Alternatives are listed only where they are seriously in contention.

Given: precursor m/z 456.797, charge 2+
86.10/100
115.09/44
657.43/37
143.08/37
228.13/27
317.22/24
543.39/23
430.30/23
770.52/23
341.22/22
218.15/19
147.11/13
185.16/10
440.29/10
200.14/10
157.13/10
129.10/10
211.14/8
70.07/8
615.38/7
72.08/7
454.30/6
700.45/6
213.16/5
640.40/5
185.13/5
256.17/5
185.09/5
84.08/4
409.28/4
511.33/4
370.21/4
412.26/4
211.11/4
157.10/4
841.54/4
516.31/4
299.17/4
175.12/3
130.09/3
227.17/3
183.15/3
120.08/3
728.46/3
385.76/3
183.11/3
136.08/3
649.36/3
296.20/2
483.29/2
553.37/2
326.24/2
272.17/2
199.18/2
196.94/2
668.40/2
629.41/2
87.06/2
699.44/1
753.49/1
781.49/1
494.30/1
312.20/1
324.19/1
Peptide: AALNIIVAK - confident
Mods: none; Molecular formula: C42H77N11O11; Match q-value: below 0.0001; Precursor neutral mass: 911.579 Da
Marked peaks: 72.08 -> imm V, 84.08 -> imm K-NH3, 86.10 -> imm L/I, 87.06 -> imm N, 115.09 -> a2, 129.10 -> y1-H2O, 130.09 -> y1-NH3, 143.08 -> b2, 147.11 -> y1, 157.13 -> internal-AL-CO, 185.13 -> internal-AL, 185.16 -> internal-IV-CO, 199.18 -> internal-II-CO, 200.14 -> y2-H2O, 213.16 -> internal-IV, 218.15 -> y2, 227.17 -> internal-II, 228.13 -> internal-LN, 256.17 -> b3, 299.17 -> internal-ALN, 317.22 -> y3, 326.24 -> internal-IIV, 341.22 -> internal-LNI, 370.21 -> b4, 385.76 -> y7++, 412.26 -> internal-ALNI, 430.30 -> y4, 440.29 -> internal-NIIV, 454.30 -> internal-LNII, 483.29 -> b5, 543.39 -> y5, 640.40 -> y6-NH3, 657.43 -> y6, 753.49 -> y7-NH3, 770.52 -> y7

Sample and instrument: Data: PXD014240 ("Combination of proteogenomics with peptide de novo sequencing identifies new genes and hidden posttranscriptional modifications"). The sample analysed here came from Sordaria macrospora. The sample: strain: R19027 (wild type); genotype: wild type; genome: PRJNA391581; material: mycelium; time: 7 days; medium: BMM liquid medium; method: trypsin digestion, pH 8. Digestion was done with trypsin.